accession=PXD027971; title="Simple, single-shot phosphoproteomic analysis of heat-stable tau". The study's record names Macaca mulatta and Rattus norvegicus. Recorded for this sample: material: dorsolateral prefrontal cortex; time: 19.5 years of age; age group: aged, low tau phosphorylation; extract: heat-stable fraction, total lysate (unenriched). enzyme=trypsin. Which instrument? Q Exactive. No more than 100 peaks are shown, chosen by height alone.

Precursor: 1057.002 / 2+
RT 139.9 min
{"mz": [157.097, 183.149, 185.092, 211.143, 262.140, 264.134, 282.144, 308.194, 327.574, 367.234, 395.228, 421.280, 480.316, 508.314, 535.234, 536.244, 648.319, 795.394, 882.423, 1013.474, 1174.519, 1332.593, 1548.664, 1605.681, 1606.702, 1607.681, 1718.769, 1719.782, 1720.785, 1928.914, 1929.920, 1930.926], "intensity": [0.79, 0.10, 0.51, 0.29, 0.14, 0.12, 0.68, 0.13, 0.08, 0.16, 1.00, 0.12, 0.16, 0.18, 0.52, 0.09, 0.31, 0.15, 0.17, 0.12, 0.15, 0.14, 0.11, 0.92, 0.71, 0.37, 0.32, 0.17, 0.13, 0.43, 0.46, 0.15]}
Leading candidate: SPPLIGSESAYESFLSADDK
Confidence: 99%
Formula: C93H141N21O35
Theoretical neutral mass: 2111.9899 Da
Explained intensity: 87%
Bond coverage: 13 of 19
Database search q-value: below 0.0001
Ions assigned: y2 262.140; y5 535.234; y6 648.319; y7 795.394; y8 882.423; y10 1174.519; y12 1332.593; y14 1548.664; y15 1605.681; y16 1718.769; y18 1928.914; y19 2+ 1013.474; b2 185.092; b3 282.144; b4 395.228; b5 508.314; b3-H2O 264.134; a2 157.097; a4 367.234; a5 480.316; int(PL-CO) 183.149; int(PL) 211.143; int(PPL) 308.194; int(PPLI) 421.280; y16 isotope 1719.782; y16 2nd isotope 1720.785; y18 isotope 1929.920; y18 2nd isotope 1930.926